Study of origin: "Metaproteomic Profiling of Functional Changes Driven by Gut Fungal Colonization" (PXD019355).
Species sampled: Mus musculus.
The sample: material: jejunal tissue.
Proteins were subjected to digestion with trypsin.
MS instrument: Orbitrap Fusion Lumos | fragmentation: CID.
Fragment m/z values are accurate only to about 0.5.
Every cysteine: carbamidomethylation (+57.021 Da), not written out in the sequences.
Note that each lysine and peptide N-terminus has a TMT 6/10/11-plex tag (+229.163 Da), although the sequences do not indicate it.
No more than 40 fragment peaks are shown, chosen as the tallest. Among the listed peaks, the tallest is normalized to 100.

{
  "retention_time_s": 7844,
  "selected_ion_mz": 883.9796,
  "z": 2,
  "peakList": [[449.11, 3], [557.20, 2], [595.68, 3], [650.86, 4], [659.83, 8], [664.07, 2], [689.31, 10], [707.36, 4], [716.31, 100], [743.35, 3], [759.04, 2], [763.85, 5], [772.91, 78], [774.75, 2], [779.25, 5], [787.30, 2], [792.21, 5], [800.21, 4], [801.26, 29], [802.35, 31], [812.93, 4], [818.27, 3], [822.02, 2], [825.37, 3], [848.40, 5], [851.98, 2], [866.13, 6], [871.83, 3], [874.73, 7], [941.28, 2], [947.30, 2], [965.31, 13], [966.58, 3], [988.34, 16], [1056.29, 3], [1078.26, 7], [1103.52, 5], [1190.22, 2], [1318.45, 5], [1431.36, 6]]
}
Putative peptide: TTGTVIWDSQLLGF
Probability: 99%
Calculated mass: 1765.9453 Da
Error: -0.4 ppm
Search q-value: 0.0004
Taxon: Mus musculus
Neutral mass: 1765.945 Da
Cleavage: one end was not made by the enzyme
Ions assigned: 449.11 (y4), 664.07 (y6), 779.25 (y7), 965.31 (y8), 689.31 (b5), 802.35 (b6), 988.34 (b7), 1103.52 (b8), 947.30 (y8-H2O)